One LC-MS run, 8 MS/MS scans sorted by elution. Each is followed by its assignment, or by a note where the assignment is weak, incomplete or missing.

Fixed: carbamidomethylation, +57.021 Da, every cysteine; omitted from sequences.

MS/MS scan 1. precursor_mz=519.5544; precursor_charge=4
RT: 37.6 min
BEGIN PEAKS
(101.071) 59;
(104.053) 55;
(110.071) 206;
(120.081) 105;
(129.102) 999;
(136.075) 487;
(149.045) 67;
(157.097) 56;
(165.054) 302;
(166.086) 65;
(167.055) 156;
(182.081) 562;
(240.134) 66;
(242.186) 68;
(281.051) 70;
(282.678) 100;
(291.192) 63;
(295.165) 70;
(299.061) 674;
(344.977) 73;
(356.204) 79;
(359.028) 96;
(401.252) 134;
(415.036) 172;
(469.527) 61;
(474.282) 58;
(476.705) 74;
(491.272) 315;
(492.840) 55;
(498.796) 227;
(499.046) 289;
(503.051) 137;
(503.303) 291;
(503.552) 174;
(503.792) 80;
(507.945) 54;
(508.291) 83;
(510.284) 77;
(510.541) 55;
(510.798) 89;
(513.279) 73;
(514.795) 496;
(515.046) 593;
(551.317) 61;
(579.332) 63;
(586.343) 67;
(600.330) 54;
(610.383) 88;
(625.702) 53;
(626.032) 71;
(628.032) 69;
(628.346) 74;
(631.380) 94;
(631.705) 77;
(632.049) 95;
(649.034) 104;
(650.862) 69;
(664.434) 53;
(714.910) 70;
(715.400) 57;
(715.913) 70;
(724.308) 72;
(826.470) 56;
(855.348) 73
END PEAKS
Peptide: KKQIM[Oxidation]KEIQEHKIKIY selected as M+2
Estimated confidence: high, 99%
Modified residues: oxidation on M5
Calculated monoisotopic mass: 2072.1816 Da
Species: Homo sapiens
Explained peaks:
BEGIN PEAKS
(101.071) 59 Q immonium;
(104.053) 55 M immonium;
(110.071) 206 H immonium;
(120.081) 105 unassigned;
(129.102) 999 b2^2;
(136.075) 487 Y immonium;
(149.045) 67 unassigned;
(157.097) 56 unassigned;
(165.054) 302 unassigned;
(166.086) 65 unassigned;
(167.055) 156 unassigned;
(182.081) 562 y1;
(240.134) 66 unassigned;
(242.186) 68 unassigned;
(281.051) 70 unassigned;
(282.678) 100 unassigned;
(291.192) 63 unassigned;
(295.165) 70 y2;
(299.061) 674 unassigned;
(344.977) 73 unassigned;
(356.204) 79 unassigned;
(359.028) 96 unassigned;
(401.252) 134 y6^2;
(415.036) 172 unassigned;
(469.527) 61 unassigned;
(474.282) 58 unassigned;
(476.705) 74 unassigned;
(491.272) 315 unassigned;
(492.840) 55 unassigned;
(498.796) 227 unassigned;
(499.046) 289 unassigned;
(503.051) 137 parent-CH4SO^4;
(503.303) 291 parent-CH4SO^4 13C;
(503.552) 174 parent-CH4SO^4 13C2;
(503.792) 80 unassigned;
(507.945) 54 unassigned;
(508.291) 83 unassigned;
(510.284) 77 unassigned;
(510.541) 55 unassigned;
(510.798) 89 unassigned;
(513.279) 73 unassigned;
(514.795) 496 parent-NH3^4;
(515.046) 593 parent-NH3^4 13C;
(551.317) 61 unassigned;
(579.332) 63 unassigned;
(586.343) 67 y9^2;
(600.330) 54 unassigned;
(610.383) 88 unassigned;
(625.702) 53 unassigned;
(626.032) 71 unassigned;
(628.032) 69 unassigned;
(628.346) 74 b5-NH3;
(631.380) 94 b15^3;
(631.705) 77 unassigned;
(632.049) 95 unassigned;
(649.034) 104 y15^3;
(650.862) 69 y10^2;
(664.434) 53 y5;
(714.910) 70 y11^2;
(715.400) 57 unassigned;
(715.913) 70 unassigned;
(724.308) 72 unassigned;
(826.470) 56 unassigned;
(855.348) 73 unassigned
END PEAKS

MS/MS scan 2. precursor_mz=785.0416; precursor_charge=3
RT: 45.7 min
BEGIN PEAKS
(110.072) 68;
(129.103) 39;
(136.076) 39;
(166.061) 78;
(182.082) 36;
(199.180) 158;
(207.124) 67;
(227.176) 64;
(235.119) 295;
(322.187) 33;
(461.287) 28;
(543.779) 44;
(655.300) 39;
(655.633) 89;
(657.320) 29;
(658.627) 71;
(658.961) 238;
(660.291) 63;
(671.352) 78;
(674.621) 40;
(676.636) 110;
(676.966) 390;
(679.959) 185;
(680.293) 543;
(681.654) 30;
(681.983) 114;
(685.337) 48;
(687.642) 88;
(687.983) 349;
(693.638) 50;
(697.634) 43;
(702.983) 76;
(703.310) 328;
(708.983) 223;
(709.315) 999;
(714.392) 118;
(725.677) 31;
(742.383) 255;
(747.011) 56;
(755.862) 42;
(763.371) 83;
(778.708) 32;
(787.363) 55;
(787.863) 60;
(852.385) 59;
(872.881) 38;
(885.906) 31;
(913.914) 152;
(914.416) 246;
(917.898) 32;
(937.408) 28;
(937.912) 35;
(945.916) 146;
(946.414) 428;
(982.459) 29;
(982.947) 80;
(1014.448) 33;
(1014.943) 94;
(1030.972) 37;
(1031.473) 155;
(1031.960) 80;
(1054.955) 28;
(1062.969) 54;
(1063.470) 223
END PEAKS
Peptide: LLPHGMEGM[Oxidation]GPEHSSARPERF selected as M+2
Estimated confidence: fairly high, 85%
Runners-up: something else [very low, 15%]
Modified residues: oxidation on M9
Calculated monoisotopic mass: 2350.0947 Da
Explained peaks:
BEGIN PEAKS
(110.072) 68 H immonium;
(129.103) 39 unassigned;
(136.076) 39 unassigned;
(166.061) 78 unassigned;
(182.082) 36 unassigned;
(199.180) 158 a2;
(207.124) 67 unassigned;
(227.176) 64 b2;
(235.119) 295 unassigned;
(322.187) 33 y2;
(461.287) 28 b4;
(543.779) 44 y9^2;
(655.300) 39 unassigned;
(655.633) 89 unassigned;
(657.320) 29 unassigned;
(658.627) 71 unassigned;
(658.961) 238 unassigned;
(660.291) 63 unassigned;
(671.352) 78 unassigned;
(674.621) 40 unassigned;
(676.636) 110 y18^3;
(676.966) 390 y18^3 13C;
(679.959) 185 unassigned;
(680.293) 543 unassigned;
(681.654) 30 unassigned;
(681.983) 114 unassigned;
(685.337) 48 y12^2;
(687.642) 88 unassigned;
(687.983) 349 unassigned;
(693.638) 50 unassigned;
(697.634) 43 unassigned;
(702.983) 76 unassigned;
(703.310) 328 unassigned;
(708.983) 223 y19^3;
(709.315) 999 y19^3 13C;
(714.392) 118 unassigned;
(725.677) 31 unassigned;
(742.383) 255 unassigned;
(747.011) 56 unassigned;
(755.862) 42 unassigned;
(763.371) 83 unassigned;
(778.708) 32 parent-NH3^3;
(787.363) 55 y14^2;
(787.863) 60 y14^2 13C;
(852.385) 59 unassigned;
(872.881) 38 unassigned;
(885.906) 31 unassigned;
(913.914) 152 y17-CH4SO^2;
(914.416) 246 y17-CH4SO^2 13C;
(917.898) 32 unassigned;
(937.408) 28 y17-NH3^2;
(937.912) 35 y17-NH3^2 13C;
(945.916) 146 y17^2;
(946.414) 428 y17^2 13C;
(982.459) 29 b9;
(982.947) 80 unassigned;
(1014.448) 33 y18^2;
(1014.943) 94 y18^2 13C;
(1030.972) 37 y19-CH4SO^2;
(1031.473) 155 y19-CH4SO^2 13C;
(1031.960) 80 unassigned;
(1054.955) 28 unassigned;
(1062.969) 54 y19^2;
(1063.470) 223 y19^2 13C
END PEAKS

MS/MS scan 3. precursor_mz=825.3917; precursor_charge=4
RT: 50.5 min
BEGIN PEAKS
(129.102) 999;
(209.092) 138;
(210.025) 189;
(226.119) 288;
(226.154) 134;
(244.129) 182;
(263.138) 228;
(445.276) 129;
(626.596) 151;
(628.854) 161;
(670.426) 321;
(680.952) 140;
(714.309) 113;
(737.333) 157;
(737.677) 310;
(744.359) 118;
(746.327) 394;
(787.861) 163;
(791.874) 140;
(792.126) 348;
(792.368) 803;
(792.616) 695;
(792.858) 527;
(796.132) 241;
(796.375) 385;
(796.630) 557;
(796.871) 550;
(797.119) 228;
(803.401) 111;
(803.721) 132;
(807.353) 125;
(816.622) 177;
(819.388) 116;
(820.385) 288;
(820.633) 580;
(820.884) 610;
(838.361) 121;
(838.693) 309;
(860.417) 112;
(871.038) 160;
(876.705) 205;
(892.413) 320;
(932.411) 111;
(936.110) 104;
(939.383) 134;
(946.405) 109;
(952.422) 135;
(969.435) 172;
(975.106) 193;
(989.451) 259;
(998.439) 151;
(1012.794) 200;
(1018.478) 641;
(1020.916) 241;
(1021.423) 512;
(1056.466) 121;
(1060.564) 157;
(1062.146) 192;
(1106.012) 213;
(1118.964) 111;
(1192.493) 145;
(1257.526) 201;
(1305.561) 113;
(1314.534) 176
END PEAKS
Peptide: DKSCSDRAMESTESRHYPVFENPKQGKL selected as M+2
Estimated confidence: fairly high, 90%
Modified residues: only the fixed ones
Calculated monoisotopic mass: 3295.5350 Da
Species: Homo sapiens
Explained peaks:
BEGIN PEAKS
(129.102) 999 unassigned;
(209.092) 138 unassigned;
(210.025) 189 unassigned;
(226.119) 288 b2-H2O;
(226.154) 134 unassigned;
(244.129) 182 b2;
(263.138) 228 unassigned;
(445.276) 129 y4;
(626.596) 151 b16^3;
(628.854) 161 y11^2;
(670.426) 321 y6;
(680.952) 140 b17^3;
(714.309) 113 unassigned;
(737.333) 157 unassigned;
(737.677) 310 unassigned;
(744.359) 118 unassigned;
(746.327) 394 b19^3;
(787.861) 163 unassigned;
(791.874) 140 unassigned;
(792.126) 348 unassigned;
(792.368) 803 unassigned;
(792.616) 695 unassigned;
(792.858) 527 unassigned;
(796.132) 241 y27^4;
(796.375) 385 unassigned;
(796.630) 557 unassigned;
(796.871) 550 unassigned;
(797.119) 228 unassigned;
(803.401) 111 unassigned;
(803.721) 132 unassigned;
(807.353) 125 unassigned;
(816.622) 177 unassigned;
(819.388) 116 unassigned;
(820.385) 288 parent-H2O^4;
(820.633) 580 parent-NH3^4;
(820.884) 610 parent-NH3^4 13C;
(838.361) 121 b21^3;
(838.693) 309 b21^3 13C;
(860.417) 112 unassigned;
(871.038) 160 unassigned;
(876.705) 205 unassigned;
(892.413) 320 unassigned;
(932.411) 111 unassigned;
(936.110) 104 y24^3;
(939.383) 134 b16^2;
(946.405) 109 unassigned;
(952.422) 135 unassigned;
(969.435) 172 unassigned;
(975.106) 193 unassigned;
(989.451) 259 y25^3;
(998.439) 151 unassigned;
(1012.794) 200 unassigned;
(1018.478) 641 y26^3;
(1020.916) 241 b17^2;
(1021.423) 512 b17^2 13C;
(1056.466) 121 unassigned;
(1060.564) 157 y9;
(1062.146) 192 unassigned;
(1106.012) 213 unassigned;
(1118.964) 111 unassigned;
(1192.493) 145 unassigned;
(1257.526) 201 unassigned;
(1305.561) 113 b22-NH3^2;
(1314.534) 176 unassigned
END PEAKS

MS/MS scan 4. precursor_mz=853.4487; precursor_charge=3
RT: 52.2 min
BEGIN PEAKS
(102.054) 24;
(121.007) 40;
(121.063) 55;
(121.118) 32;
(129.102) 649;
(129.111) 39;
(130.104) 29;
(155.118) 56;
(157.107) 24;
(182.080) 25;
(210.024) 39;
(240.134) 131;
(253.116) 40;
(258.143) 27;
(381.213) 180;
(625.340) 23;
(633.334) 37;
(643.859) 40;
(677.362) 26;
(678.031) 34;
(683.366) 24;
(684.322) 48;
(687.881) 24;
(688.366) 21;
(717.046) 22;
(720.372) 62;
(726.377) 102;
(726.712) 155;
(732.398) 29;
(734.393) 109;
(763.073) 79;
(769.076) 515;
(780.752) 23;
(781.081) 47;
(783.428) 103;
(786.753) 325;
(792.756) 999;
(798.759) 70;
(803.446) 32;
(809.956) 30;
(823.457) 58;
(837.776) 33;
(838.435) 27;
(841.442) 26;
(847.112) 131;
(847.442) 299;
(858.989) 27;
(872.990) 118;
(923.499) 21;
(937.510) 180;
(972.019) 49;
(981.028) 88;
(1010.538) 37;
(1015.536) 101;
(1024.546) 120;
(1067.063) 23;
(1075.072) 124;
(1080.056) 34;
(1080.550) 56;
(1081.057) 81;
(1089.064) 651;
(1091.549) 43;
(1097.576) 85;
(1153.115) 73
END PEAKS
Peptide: RYLAEVATGEKRATVVESSEKAY selected as M+1
Estimated confidence: high, 99%
Modified residues: none
Calculated monoisotopic mass: 2556.3184 Da
Species: Homo sapiens
Explained peaks:
BEGIN PEAKS
(102.054) 24 E immonium;
(121.007) 40 unassigned;
(121.063) 55 unassigned;
(121.118) 32 unassigned;
(129.102) 649 unassigned;
(129.111) 39 a1;
(130.104) 29 unassigned;
(155.118) 56 unassigned;
(157.107) 24 unassigned;
(182.080) 25 y1;
(210.024) 39 unassigned;
(240.134) 131 unassigned;
(253.116) 40 y2;
(258.143) 27 unassigned;
(381.213) 180 y3;
(625.340) 23 unassigned;
(633.334) 37 b5;
(643.859) 40 unassigned;
(677.362) 26 unassigned;
(678.031) 34 unassigned;
(683.366) 24 unassigned;
(684.322) 48 y6;
(687.881) 24 b12^2;
(688.366) 21 unassigned;
(717.046) 22 unassigned;
(720.372) 62 unassigned;
(726.377) 102 unassigned;
(726.712) 155 unassigned;
(732.398) 29 b6;
(734.393) 109 y13^2;
(763.073) 79 unassigned;
(769.076) 515 unassigned;
(780.752) 23 unassigned;
(781.081) 47 unassigned;
(783.428) 103 unassigned;
(786.753) 325 unassigned;
(792.756) 999 unassigned;
(798.759) 70 unassigned;
(803.446) 32 b7;
(809.956) 30 unassigned;
(823.457) 58 b15^2;
(837.776) 33 unassigned;
(838.435) 27 unassigned;
(841.442) 26 unassigned;
(847.112) 131 parent-H2O^3;
(847.442) 299 parent-NH3^3;
(858.989) 27 unassigned;
(872.990) 118 b16^2;
(923.499) 21 unassigned;
(937.510) 180 b17^2;
(972.019) 49 b18-H2O^2;
(981.028) 88 b18^2;
(1010.538) 37 unassigned;
(1015.536) 101 b19-H2O^2;
(1024.546) 120 b19^2;
(1067.063) 23 unassigned;
(1075.072) 124 unassigned;
(1080.056) 34 b20-H2O^2;
(1080.550) 56 b20-NH3^2;
(1081.057) 81 b20-NH3^2 13C;
(1089.064) 651 b20^2;
(1091.549) 43 unassigned;
(1097.576) 85 unassigned;
(1153.115) 73 b21^2
END PEAKS

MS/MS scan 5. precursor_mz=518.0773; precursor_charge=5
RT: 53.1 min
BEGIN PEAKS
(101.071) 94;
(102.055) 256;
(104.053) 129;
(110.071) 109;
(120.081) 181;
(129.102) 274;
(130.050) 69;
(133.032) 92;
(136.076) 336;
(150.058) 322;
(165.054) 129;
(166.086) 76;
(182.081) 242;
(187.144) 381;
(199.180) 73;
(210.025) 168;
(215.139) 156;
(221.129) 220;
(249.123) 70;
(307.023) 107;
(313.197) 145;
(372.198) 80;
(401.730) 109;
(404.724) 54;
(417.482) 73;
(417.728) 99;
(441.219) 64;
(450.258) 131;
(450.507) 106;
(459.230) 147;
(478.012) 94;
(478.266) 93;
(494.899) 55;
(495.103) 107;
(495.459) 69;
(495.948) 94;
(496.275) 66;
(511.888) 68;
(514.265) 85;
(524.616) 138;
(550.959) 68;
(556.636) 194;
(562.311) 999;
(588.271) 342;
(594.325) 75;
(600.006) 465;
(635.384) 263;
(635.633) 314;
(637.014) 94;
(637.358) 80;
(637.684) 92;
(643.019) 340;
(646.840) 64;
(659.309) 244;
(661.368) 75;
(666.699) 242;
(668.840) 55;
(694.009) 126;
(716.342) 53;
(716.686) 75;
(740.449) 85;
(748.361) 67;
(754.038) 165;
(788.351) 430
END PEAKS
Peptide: RQSSEAEIQAKARQAEAAERSRL selected as M+1
Estimated confidence: fairly high, 90%
Modified residues: none
Calculated monoisotopic mass: 2584.3430 Da
Species: Homo sapiens
Explained peaks:
BEGIN PEAKS
(101.071) 94 Q immonium;
(102.055) 256 E immonium;
(104.053) 129 unassigned;
(110.071) 109 unassigned;
(120.081) 181 unassigned;
(129.102) 274 unassigned;
(130.050) 69 unassigned;
(133.032) 92 unassigned;
(136.076) 336 unassigned;
(150.058) 322 unassigned;
(165.054) 129 unassigned;
(166.086) 76 unassigned;
(182.081) 242 unassigned;
(187.144) 381 unassigned;
(199.180) 73 unassigned;
(210.025) 168 unassigned;
(215.139) 156 unassigned;
(221.129) 220 unassigned;
(249.123) 70 unassigned;
(307.023) 107 unassigned;
(313.197) 145 unassigned;
(372.198) 80 b3;
(401.730) 109 y7^2;
(404.724) 54 unassigned;
(417.482) 73 unassigned;
(417.728) 99 unassigned;
(441.219) 64 b4-H2O;
(450.258) 131 unassigned;
(450.507) 106 unassigned;
(459.230) 147 b4;
(478.012) 94 unassigned;
(478.266) 93 unassigned;
(494.899) 55 unassigned;
(495.103) 107 unassigned;
(495.459) 69 unassigned;
(495.948) 94 y13^3;
(496.275) 66 unassigned;
(511.888) 68 unassigned;
(514.265) 85 unassigned;
(524.616) 138 unassigned;
(550.959) 68 unassigned;
(556.636) 194 unassigned;
(562.311) 999 y15^3;
(588.271) 342 b5;
(594.325) 75 unassigned;
(600.006) 465 y16^3;
(635.384) 263 unassigned;
(635.633) 314 unassigned;
(637.014) 94 unassigned;
(637.358) 80 unassigned;
(637.684) 92 unassigned;
(643.019) 340 y17^3;
(646.840) 64 unassigned;
(659.309) 244 b6;
(661.368) 75 unassigned;
(666.699) 242 y18^3;
(668.840) 55 unassigned;
(694.009) 126 unassigned;
(716.342) 53 unassigned;
(716.686) 75 unassigned;
(740.449) 85 unassigned;
(748.361) 67 unassigned;
(754.038) 165 unassigned;
(788.351) 430 b7
END PEAKS

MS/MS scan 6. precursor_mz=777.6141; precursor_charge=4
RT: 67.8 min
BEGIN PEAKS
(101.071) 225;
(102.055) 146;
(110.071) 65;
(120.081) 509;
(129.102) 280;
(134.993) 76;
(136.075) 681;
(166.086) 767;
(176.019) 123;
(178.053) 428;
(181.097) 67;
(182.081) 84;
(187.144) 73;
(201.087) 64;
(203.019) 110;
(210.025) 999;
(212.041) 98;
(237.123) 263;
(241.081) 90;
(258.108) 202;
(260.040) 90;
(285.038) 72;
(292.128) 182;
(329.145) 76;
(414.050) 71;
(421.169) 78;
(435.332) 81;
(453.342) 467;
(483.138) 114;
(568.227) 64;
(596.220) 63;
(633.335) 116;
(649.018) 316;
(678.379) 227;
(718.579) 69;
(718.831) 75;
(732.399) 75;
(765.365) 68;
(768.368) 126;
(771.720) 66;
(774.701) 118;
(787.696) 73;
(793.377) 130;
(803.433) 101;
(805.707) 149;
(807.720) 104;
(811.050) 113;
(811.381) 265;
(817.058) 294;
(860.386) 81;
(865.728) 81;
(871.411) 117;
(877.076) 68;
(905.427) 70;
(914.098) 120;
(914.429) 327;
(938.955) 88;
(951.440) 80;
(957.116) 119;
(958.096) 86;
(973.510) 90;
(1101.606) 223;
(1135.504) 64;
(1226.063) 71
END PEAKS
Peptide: RYLAEVACGDDRKQTIDNSQGAYQEAF selected as M+2
Estimated confidence: fairly high, 85%
Runners-up: something else [very low, 15%]
Modified residues: only the fixed ones
Calculated monoisotopic mass: 3104.4258 Da
Species: Homo sapiens
Explained peaks:
BEGIN PEAKS
(101.071) 225 Q immonium;
(102.055) 146 E immonium;
(110.071) 65 unassigned;
(120.081) 509 F immonium;
(129.102) 280 unassigned;
(134.993) 76 unassigned;
(136.075) 681 Y immonium;
(166.086) 767 y1;
(176.019) 123 unassigned;
(178.053) 428 unassigned;
(181.097) 67 unassigned;
(182.081) 84 unassigned;
(187.144) 73 unassigned;
(201.087) 64 unassigned;
(203.019) 110 unassigned;
(210.025) 999 unassigned;
(212.041) 98 unassigned;
(237.123) 263 y2;
(241.081) 90 unassigned;
(258.108) 202 unassigned;
(260.040) 90 unassigned;
(285.038) 72 unassigned;
(292.128) 182 GAY internal;
(329.145) 76 QEA internal;
(414.050) 71 unassigned;
(421.169) 78 YQE internal;
(435.332) 81 unassigned;
(453.342) 467 unassigned;
(483.138) 114 unassigned;
(568.227) 64 unassigned;
(596.220) 63 unassigned;
(633.335) 116 b5;
(649.018) 316 unassigned;
(678.379) 227 unassigned;
(718.579) 69 unassigned;
(718.831) 75 unassigned;
(732.399) 75 b6;
(765.365) 68 unassigned;
(768.368) 126 unassigned;
(771.720) 66 unassigned;
(774.701) 118 unassigned;
(787.696) 73 unassigned;
(793.377) 130 b21^3;
(803.433) 101 b7;
(805.707) 149 unassigned;
(807.720) 104 unassigned;
(811.050) 113 unassigned;
(811.381) 265 unassigned;
(817.058) 294 b22^3;
(860.386) 81 unassigned;
(865.728) 81 unassigned;
(871.411) 117 b23^3;
(877.076) 68 unassigned;
(905.427) 70 unassigned;
(914.098) 120 b24^3;
(914.429) 327 b24^3 13C;
(938.955) 88 b16^2;
(951.440) 80 unassigned;
(957.116) 119 b25^3;
(958.096) 86 unassigned;
(973.510) 90 unassigned;
(1101.606) 223 unassigned;
(1135.504) 64 b10;
(1226.063) 71 unassigned
END PEAKS

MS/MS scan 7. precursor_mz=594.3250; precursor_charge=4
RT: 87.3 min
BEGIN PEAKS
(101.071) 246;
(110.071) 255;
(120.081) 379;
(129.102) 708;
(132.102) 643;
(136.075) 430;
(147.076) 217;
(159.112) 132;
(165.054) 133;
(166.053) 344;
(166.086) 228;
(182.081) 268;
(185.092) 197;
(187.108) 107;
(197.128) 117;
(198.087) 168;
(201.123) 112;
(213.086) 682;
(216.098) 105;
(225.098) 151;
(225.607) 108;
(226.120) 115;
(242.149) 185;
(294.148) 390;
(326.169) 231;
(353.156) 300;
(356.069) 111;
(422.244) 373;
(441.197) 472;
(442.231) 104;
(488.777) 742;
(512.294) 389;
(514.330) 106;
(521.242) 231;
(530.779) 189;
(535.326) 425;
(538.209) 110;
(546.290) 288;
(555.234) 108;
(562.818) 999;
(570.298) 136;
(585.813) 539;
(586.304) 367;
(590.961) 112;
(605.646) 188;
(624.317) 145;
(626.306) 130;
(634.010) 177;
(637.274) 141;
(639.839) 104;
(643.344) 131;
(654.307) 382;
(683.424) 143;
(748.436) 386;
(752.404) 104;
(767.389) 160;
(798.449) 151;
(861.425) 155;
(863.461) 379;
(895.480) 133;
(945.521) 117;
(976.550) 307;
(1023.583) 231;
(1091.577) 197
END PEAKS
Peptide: HSQPAPGSVKAPAKTEDLIQSVL selected as M+1
Estimated confidence: fairly high, 90%
Modified residues: none
Calculated monoisotopic mass: 2372.2700 Da
Species: Homo sapiens
Explained peaks:
BEGIN PEAKS
(101.071) 246 Q immonium;
(110.071) 255 H immonium;
(120.081) 379 unassigned;
(129.102) 708 unassigned;
(132.102) 643 y1;
(136.075) 430 unassigned;
(147.076) 217 unassigned;
(159.112) 132 unassigned;
(165.054) 133 unassigned;
(166.053) 344 unassigned;
(166.086) 228 unassigned;
(182.081) 268 unassigned;
(185.092) 197 unassigned;
(187.108) 107 unassigned;
(197.128) 117 unassigned;
(198.087) 168 unassigned;
(201.123) 112 unassigned;
(213.086) 682 unassigned;
(216.098) 105 unassigned;
(225.098) 151 b2;
(225.607) 108 b4^2;
(226.120) 115 unassigned;
(242.149) 185 unassigned;
(294.148) 390 unassigned;
(326.169) 231 unassigned;
(353.156) 300 b3;
(356.069) 111 unassigned;
(422.244) 373 unassigned;
(441.197) 472 unassigned;
(442.231) 104 unassigned;
(488.777) 742 unassigned;
(512.294) 389 unassigned;
(514.330) 106 unassigned;
(521.242) 231 b5;
(530.779) 189 b11^2;
(535.326) 425 unassigned;
(538.209) 110 unassigned;
(546.290) 288 unassigned;
(555.234) 108 unassigned;
(562.818) 999 unassigned;
(570.298) 136 b12-H2O^2;
(585.813) 539 unassigned;
(586.304) 367 unassigned;
(590.961) 112 unassigned;
(605.646) 188 b18^3;
(624.317) 145 unassigned;
(626.306) 130 unassigned;
(634.010) 177 unassigned;
(637.274) 141 unassigned;
(639.839) 104 unassigned;
(643.344) 131 b19^3;
(654.307) 382 unassigned;
(683.424) 143 unassigned;
(748.436) 386 unassigned;
(752.404) 104 unassigned;
(767.389) 160 unassigned;
(798.449) 151 unassigned;
(861.425) 155 b9;
(863.461) 379 unassigned;
(895.480) 133 unassigned;
(945.521) 117 unassigned;
(976.550) 307 unassigned;
(1023.583) 231 unassigned;
(1091.577) 197 unassigned
END PEAKS

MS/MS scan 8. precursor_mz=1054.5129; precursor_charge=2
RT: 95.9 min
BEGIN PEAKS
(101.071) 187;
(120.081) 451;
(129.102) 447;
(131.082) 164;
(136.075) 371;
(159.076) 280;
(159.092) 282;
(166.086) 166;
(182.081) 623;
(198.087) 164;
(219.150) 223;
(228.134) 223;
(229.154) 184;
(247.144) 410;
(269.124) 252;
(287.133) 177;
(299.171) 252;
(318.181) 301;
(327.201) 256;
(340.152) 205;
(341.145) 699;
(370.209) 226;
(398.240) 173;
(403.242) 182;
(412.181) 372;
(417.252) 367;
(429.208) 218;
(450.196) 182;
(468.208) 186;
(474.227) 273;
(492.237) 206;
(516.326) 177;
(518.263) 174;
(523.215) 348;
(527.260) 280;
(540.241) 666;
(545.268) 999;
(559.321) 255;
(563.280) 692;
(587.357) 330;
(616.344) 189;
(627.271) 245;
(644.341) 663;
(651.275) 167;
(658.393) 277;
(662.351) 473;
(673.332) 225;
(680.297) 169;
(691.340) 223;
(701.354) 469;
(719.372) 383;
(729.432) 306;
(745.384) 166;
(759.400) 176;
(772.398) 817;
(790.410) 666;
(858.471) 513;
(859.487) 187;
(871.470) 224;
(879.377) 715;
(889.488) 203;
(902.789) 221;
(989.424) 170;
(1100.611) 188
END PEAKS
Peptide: VFIGVAAAELEQ[Deamidated]PDQAQSAY
Estimated confidence: medium, 65%
Runners-up: VFIGVAAAELEQPDQAQSAY selected as M+1 [very low, 20%]
Deamidation and a 13C precursor both add about 1 Da.
Species: Homo sapiens
Explained peaks (best match):
BEGIN PEAKS
(101.071) 187 Q immonium;
(120.081) 451 F immonium;
(129.102) 447 unassigned;
(131.082) 164 unassigned;
(136.075) 371 Y immonium;
(159.076) 280 unassigned;
(159.092) 282 unassigned;
(166.086) 166 unassigned;
(182.081) 623 y1;
(198.087) 164 unassigned;
(219.150) 223 a2;
(228.134) 223 GVA internal;
(229.154) 184 unassigned;
(247.144) 410 b2;
(269.124) 252 AQS-H2O internal;
(287.133) 177 AQS internal;
(299.171) 252 GVAA internal;
(318.181) 301 FIG internal;
(327.201) 256 unassigned;
(340.152) 205 y3;
(341.145) 699 PDQ internal;
(370.209) 226 unassigned;
(398.240) 173 unassigned;
(403.242) 182 unassigned;
(412.181) 372 PDQA internal;
(417.252) 367 b4;
(429.208) 218 unassigned;
(450.196) 182 y4-H2O;
(468.208) 186 y4;
(474.227) 273 unassigned;
(492.237) 206 unassigned;
(516.326) 177 b5;
(518.263) 174 unassigned;
(523.215) 348 unassigned;
(527.260) 280 unassigned;
(540.241) 666 PDQAQ internal;
(545.268) 999 unassigned;
(559.321) 255 unassigned;
(563.280) 692 unassigned;
(587.357) 330 b6;
(616.344) 189 unassigned;
(627.271) 245 PDQAQS internal;
(644.341) 663 unassigned;
(651.275) 167 unassigned;
(658.393) 277 b7;
(662.351) 473 unassigned;
(673.332) 225 unassigned;
(680.297) 169 unassigned;
(691.340) 223 unassigned;
(701.354) 469 unassigned;
(719.372) 383 unassigned;
(729.432) 306 b8;
(745.384) 166 unassigned;
(759.400) 176 unassigned;
(772.398) 817 unassigned;
(790.410) 666 unassigned;
(858.471) 513 b9;
(859.487) 187 unassigned;
(871.470) 224 unassigned;
(879.377) 715 y8;
(889.488) 203 unassigned;
(902.789) 221 unassigned;
(989.424) 170 unassigned;
(1100.611) 188 b11
END PEAKS

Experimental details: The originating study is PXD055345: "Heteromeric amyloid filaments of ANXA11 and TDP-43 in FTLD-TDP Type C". The material is from Homo sapiens. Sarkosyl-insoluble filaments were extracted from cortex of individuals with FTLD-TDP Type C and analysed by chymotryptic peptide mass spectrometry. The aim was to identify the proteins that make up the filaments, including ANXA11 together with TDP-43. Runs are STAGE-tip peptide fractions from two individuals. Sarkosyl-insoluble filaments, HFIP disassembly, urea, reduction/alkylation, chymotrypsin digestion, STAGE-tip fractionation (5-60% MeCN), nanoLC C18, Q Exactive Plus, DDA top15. The sample: material: prefrontal cortex, sarkosyl-insoluble filament extract; clinical group: FTLD-TDP type C; extract: sarkosyl-insoluble, chymotrypsin digest; fraction: 4. Peptides were generated by digestion with chymotrypsin. Precursors were fragmented using HCD; instrument: Q Exactive Plus.